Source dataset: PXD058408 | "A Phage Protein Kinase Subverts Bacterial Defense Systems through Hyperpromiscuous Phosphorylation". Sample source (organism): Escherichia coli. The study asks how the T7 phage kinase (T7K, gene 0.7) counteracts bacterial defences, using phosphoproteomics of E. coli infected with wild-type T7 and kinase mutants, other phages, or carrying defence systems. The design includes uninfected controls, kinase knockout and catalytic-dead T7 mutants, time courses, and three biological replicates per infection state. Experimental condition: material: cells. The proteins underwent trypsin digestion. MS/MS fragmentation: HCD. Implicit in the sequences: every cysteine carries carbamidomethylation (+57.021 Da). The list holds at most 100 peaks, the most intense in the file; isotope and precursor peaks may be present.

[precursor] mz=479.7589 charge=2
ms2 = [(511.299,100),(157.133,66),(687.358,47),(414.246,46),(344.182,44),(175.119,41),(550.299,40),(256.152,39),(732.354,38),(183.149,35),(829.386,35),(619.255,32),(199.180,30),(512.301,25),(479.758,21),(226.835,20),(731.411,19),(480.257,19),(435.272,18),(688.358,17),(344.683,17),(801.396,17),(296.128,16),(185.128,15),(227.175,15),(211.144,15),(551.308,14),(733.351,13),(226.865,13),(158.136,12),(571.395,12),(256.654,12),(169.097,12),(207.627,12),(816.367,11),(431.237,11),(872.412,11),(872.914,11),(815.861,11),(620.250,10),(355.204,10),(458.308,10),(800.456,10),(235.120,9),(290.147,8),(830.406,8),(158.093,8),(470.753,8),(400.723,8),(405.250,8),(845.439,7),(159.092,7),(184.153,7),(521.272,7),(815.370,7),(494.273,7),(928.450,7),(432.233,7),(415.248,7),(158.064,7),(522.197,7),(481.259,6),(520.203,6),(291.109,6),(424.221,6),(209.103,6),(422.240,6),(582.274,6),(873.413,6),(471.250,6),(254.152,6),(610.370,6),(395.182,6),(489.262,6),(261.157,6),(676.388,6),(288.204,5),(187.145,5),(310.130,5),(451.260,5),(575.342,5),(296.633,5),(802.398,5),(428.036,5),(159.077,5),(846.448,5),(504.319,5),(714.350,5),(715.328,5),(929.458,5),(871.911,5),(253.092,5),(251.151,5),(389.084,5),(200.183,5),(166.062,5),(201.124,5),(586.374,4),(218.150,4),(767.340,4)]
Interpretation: GTLHDFLR
Confidence: 99%
PTMs: none
Monoisotopic mass: 957.5032 Da
Intensity explained: 22%
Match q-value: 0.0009
Taxon: Escherichia coli
Residues the ladder does not order: G1-T2
Identified fragments: y5 = 687.358, y5²⁺ = 344.182, y1 = 175.119, y4 = 550.299, precursor²⁺ = 479.758, precursor²⁺+i = 480.257, y3 = 435.272, y5+i = 688.358, y5²⁺+i = 344.683, y1-NH3 = 158.093, precursor-H2O²⁺ = 470.753, y6²⁺ = 400.723, b3-H2O = 254.152, y2 = 288.204, b2 = 159.077